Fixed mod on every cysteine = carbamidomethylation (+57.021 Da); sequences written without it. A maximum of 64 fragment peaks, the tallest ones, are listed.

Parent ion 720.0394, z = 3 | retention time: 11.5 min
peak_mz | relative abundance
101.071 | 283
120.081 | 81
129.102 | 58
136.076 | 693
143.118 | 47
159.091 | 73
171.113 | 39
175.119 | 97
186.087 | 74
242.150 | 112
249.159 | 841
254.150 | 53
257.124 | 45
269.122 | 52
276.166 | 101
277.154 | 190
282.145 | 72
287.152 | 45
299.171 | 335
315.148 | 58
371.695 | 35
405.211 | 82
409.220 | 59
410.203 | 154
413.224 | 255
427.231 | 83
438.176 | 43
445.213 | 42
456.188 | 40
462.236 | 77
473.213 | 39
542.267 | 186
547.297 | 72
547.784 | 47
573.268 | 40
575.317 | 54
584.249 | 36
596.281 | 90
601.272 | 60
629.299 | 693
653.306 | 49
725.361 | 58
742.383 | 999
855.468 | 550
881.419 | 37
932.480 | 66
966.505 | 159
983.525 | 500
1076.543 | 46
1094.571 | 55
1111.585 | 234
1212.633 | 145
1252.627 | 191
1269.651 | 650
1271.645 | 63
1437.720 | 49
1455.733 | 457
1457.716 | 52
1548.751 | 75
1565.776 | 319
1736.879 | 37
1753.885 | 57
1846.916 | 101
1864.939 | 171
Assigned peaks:
| m/z | ion |
|---|---|
| 175.119 | y1 |
| 276.166 | y2 |
| 413.224 | y3 |
| 542.267 | y4 |
| 629.299 | y5 |
| 742.383 | y6 |
| 371.695 | y6(2+) |
| 855.468 | y7 |
| 983.525 | y8 |
| 1111.585 | y9 |
| 1212.633 | y10 |
| 1269.651 | y11 |
| 1455.733 | y12 |
| 1753.885 | y15 |
| 277.154 | b2 |
| 405.211 | b3 |
| 462.236 | b4 |
| 575.317 | b5 |
| 725.361 | y6-17 |
| 966.505 | y8-17 |
| 547.784 | y9-17(2+) |
| 1252.627 | y11-17 |
| 1437.720 | y12-18 |
| 1565.776 | y13-18 |
| 1736.879 | y15-17 |
| 932.480 | y16-18(2+) |
| 1864.939 | b16-18 |
| 249.159 | a2 |
| 143.118 | GL-28 internal |
| 171.113 | GL internal |
| 186.087 | QG internal |
| 242.150 | IQ internal |
| 257.124 | QQ internal |
| 299.171 | IQG internal |
| 427.231 | QGLQ internal |
| 473.213 | QWGT internal |
| 101.071 | Imm-Q |
| 136.076 | Imm-Y |
| 159.091 | Imm-W |
Hits:
1. YIQGLQWGTQQILSEHTR	0.99
Calculated mass: 2157.0967 Da
Share of listed intensity explained: 86%
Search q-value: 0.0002
Residues whose order the peaks leave open: Y1-I2

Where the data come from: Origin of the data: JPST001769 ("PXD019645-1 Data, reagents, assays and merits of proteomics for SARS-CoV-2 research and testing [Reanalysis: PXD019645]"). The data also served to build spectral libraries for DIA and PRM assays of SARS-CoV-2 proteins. Protein cleavage by trypsin. MS used: Orbitrap Fusion Lumos.